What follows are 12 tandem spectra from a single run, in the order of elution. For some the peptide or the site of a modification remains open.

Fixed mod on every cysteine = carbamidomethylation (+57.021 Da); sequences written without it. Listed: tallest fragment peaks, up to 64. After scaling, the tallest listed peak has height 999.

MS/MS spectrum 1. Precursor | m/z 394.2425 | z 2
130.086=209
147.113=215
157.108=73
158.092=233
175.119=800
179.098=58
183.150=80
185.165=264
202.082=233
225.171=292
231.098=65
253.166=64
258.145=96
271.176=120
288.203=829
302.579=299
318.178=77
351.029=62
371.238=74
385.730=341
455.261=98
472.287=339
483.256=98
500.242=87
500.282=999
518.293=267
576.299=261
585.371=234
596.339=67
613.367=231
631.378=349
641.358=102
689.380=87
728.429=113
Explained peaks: none
Plausible peptides: unidentified
Neutral mass: 786.470 Da

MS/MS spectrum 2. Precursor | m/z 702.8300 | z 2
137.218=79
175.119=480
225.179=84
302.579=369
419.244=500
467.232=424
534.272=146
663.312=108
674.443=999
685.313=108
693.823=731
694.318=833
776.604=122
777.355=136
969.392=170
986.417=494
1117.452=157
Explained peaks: none
Plausible peptides: none found
Neutral mass: 1403.645 Da

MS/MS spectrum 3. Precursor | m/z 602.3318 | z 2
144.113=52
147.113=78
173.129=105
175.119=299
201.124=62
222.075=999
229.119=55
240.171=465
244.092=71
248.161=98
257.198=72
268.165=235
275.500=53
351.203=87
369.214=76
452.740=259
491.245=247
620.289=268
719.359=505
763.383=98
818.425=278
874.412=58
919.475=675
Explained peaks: none
Plausible peptides: no peptide assigned
Neutral mass: 1202.649 Da

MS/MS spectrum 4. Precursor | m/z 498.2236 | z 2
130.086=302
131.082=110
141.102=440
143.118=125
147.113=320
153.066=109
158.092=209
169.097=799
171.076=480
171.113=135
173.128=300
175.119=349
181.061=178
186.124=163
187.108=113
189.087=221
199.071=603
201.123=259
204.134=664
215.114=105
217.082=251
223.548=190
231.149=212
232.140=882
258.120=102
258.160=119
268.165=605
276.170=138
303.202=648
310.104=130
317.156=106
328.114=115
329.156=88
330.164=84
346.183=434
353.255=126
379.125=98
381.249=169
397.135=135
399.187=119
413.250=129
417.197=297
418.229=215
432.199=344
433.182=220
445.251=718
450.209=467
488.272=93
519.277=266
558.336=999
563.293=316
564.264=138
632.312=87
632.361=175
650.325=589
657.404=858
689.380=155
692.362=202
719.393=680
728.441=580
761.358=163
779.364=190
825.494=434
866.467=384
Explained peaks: none
Plausible peptides: no confident match
Neutral mass: 994.433 Da
Seems to contain ions of: VAPAVIVGGGR, 2+, precursor 498.30. Ions: b2 171.113, y1 175.119, y2 232.140, b3 268.165, y4 346.183, y5 445.251, y6 558.336, y7 657.404, y8 728.441, y9 825.494

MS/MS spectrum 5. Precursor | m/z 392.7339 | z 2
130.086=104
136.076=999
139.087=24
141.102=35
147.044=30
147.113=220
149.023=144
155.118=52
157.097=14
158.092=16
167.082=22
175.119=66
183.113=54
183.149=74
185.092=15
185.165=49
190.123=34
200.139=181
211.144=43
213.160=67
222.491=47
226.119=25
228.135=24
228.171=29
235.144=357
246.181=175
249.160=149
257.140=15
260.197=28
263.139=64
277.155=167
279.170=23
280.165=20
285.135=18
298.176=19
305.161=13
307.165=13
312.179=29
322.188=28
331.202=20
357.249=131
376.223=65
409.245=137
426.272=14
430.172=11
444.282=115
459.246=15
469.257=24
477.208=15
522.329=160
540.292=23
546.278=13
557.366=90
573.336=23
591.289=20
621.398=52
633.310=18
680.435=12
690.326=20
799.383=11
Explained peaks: none
Plausible peptides: unidentified
Neutral mass: 783.453 Da

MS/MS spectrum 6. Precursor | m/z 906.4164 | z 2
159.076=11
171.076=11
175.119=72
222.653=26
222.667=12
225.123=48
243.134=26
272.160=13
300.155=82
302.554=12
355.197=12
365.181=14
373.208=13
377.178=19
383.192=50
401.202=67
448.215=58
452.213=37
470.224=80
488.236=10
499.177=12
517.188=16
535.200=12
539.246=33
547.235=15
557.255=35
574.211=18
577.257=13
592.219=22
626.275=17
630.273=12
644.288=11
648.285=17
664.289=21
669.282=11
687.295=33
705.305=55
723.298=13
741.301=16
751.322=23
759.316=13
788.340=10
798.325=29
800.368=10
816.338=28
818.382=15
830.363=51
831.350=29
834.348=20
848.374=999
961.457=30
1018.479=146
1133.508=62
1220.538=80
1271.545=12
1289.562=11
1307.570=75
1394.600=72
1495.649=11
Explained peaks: none
Plausible peptides: not identified
Neutral mass: 1810.818 Da

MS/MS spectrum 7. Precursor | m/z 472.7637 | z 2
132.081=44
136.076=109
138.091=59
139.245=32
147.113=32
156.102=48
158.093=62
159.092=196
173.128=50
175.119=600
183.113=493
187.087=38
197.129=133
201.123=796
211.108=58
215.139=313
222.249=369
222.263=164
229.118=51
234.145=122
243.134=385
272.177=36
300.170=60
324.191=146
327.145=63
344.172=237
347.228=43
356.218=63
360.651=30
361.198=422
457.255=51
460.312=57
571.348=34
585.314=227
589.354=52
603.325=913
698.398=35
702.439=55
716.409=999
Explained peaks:
158.093  y1-NH3
159.092  W immonium
175.119  y1
201.123  a2
211.108  b2-H2O
215.139  int(LE-CO)
229.118  b2
243.134  int(LE)
272.177  int(LW-CO)
300.170  int(LW)
324.191  b3-H2O
344.172  y2-NH3
356.218  int(LEL)
361.198  y2
457.255  y3-NH3
585.314  y4-H2O
603.325  y4
698.398  y5-H2O
716.409  y5
Plausible peptides:
1) EVLELWR	65%
Neutral mass: 943.513 Da

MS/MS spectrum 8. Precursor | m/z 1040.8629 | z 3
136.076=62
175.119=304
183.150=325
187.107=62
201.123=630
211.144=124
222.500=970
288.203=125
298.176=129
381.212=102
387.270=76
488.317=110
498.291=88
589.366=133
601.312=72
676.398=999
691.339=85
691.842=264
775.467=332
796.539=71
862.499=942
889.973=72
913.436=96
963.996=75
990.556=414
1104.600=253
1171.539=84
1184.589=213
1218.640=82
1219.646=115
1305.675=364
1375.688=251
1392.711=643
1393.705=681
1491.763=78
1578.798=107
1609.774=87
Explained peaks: none
Plausible peptides: unassigned
Neutral mass: 3119.567 Da

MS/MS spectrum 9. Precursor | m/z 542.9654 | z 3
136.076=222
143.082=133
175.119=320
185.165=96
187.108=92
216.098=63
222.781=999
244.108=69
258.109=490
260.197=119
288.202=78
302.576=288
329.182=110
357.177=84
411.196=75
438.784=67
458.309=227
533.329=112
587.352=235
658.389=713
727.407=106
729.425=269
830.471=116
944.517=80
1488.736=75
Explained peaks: none
Plausible peptides: unknown
Neutral mass: 1625.874 Da

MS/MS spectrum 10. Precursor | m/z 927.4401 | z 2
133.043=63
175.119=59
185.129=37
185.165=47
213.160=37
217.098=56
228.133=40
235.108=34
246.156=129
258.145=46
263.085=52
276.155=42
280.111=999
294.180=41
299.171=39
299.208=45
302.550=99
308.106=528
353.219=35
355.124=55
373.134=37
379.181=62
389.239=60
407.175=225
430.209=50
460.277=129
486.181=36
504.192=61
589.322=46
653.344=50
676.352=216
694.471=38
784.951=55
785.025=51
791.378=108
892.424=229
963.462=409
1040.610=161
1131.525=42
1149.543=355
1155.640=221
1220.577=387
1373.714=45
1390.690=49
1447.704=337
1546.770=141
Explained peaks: none
Plausible peptides: no reliable match
Neutral mass: 1852.866 Da

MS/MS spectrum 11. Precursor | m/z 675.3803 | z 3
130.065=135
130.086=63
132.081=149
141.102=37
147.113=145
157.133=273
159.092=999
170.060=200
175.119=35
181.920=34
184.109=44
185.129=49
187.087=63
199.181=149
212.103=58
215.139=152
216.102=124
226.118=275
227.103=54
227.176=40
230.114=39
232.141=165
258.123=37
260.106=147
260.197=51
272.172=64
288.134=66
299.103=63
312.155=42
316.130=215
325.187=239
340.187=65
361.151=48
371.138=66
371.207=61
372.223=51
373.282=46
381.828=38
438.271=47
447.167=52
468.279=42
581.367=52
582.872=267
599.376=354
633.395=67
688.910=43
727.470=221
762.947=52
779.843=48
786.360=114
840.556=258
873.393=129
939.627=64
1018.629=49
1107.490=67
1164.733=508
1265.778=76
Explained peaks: none
Plausible peptides: unidentified
Neutral mass: 2023.119 Da

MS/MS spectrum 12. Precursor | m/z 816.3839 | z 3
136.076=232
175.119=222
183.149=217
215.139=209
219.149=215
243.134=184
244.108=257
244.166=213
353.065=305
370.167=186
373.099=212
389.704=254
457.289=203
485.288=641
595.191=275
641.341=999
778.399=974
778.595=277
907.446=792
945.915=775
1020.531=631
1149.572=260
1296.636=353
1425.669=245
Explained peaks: none
Plausible peptides: unassigned
Neutral mass: 2446.130 Da

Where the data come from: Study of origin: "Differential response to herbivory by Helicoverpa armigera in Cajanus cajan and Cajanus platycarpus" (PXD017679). Organism of origin: Cajanus cajan. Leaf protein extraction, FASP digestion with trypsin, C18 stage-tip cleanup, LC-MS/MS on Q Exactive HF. Sample conditions: material: leaf. Proteolysis was carried out with trypsin. For these measurements the instrument was Q Exactive HF.